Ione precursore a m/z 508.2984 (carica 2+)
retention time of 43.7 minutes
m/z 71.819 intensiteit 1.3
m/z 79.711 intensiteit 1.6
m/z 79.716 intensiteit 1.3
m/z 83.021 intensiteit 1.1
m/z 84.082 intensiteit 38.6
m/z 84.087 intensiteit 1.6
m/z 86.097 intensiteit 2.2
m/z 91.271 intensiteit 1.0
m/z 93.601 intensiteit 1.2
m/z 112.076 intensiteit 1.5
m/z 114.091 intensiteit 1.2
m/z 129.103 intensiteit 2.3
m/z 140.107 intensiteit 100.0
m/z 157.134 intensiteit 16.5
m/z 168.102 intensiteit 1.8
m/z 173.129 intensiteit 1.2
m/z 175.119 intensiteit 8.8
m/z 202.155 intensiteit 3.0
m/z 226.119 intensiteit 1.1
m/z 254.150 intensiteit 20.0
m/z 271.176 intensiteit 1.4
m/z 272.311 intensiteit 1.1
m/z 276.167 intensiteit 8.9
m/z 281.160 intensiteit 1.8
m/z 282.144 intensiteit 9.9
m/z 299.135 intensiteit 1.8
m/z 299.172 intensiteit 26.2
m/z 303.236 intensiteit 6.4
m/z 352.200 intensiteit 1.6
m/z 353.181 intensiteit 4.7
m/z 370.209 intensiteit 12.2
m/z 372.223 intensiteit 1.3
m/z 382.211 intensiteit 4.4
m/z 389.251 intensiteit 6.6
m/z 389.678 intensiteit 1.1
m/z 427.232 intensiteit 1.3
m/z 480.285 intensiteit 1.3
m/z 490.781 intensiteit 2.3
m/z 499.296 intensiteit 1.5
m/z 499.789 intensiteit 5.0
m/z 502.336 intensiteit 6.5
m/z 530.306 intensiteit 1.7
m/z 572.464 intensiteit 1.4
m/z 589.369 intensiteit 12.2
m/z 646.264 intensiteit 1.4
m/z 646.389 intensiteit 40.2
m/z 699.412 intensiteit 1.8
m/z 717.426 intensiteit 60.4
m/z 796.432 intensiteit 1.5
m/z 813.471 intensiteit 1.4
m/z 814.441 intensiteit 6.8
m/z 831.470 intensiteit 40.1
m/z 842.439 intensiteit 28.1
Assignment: K[+56.0262]NAGSLLTR
Reliability: 80%
Runners-up: [+56.0262]-KNAGSLLTR (prob. 10%)
Source protein: V-type proton ATPase subunit C 1 (ATP6V1C1, P21283) | Position in protein: 156-164 | Measured neutral mass: 1014.582 Da
Fragment matches for the first candidate: 175.12 is y(1) | 276.17 is y(2) | 389.25 is y(3) | 502.34 is y(4) | 589.37 is y(5) | 646.39 is y(6) | 717.43 is y(7) | 831.47 is y(8) | 299.17 is b(2) | 370.21 is b(3) | 427.23 is b(4) | 372.22 is y(3)-NH3 | 699.41 is y(7)-H2O | 814.44 is y(8)-NH3 | 281.16 is b(2)-H2O | 282.14 is b(2)-NH3 | 352.20 is b(3)-H2O | 353.18 is b(3)-NH3 | 157.13 is a(1) | 271.18 is a(2) | 499.30 is prec-H2O++ | 499.79 is prec-NH3++ | 86.10 is imm(L/I)

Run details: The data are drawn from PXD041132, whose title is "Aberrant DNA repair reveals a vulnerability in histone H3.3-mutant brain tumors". Sample organism: Homo sapiens. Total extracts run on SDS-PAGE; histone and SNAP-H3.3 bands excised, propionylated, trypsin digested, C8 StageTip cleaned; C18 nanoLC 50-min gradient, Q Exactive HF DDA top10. The sample: strain: U2OS; material: cells (histone gel bands from total extract). Protease for the digest: trypsin. The mass spectrometer used was Q Exactive HF, with HCD as the fragmentation method.